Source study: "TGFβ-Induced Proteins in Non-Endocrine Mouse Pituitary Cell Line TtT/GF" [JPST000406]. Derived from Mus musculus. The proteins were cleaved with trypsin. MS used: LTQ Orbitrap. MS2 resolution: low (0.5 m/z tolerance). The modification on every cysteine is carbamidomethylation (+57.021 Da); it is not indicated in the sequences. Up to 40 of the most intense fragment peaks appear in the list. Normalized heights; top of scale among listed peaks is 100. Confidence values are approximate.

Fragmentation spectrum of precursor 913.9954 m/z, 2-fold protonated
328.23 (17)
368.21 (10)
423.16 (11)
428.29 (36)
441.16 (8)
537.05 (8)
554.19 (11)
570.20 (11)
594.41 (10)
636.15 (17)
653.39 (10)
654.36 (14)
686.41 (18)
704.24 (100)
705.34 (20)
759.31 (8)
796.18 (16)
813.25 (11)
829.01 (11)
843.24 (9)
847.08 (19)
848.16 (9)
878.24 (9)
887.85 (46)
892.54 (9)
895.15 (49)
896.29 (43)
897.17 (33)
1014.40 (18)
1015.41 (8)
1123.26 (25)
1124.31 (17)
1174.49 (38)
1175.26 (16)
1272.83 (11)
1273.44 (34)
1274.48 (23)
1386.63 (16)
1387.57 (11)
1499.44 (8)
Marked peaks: 704.24 y6, 1174.49 y10, 1273.44 y11, 1274.48 y11 isotope, 705.34 y6 isotope, 1014.40 y9, 636.15 b6-NH3, 796.18 b7-NH3, 1386.63 y12, 423.16 b4-H2O, 1387.57 y12 isotope, 813.25 b7, 554.19 b5, 653.39 b6, 537.05 b5-NH3, 1015.41 y9 isotope, 441.16 b4
Proposed peptides:
  NNVLIVCVPNPPLDEK[Label:13C(6)] - 0.90
Formula: C74[13C]6H133N21O25S
Explained intensity: 45%
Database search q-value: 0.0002
Source protein: Nuclear pore complex protein Nup50 (Nup50, Q9JIH2)
Residues: 420-435
Taxon: Mus musculus
Stretches of unproven order: N1-L4, V8-N10, P11-K16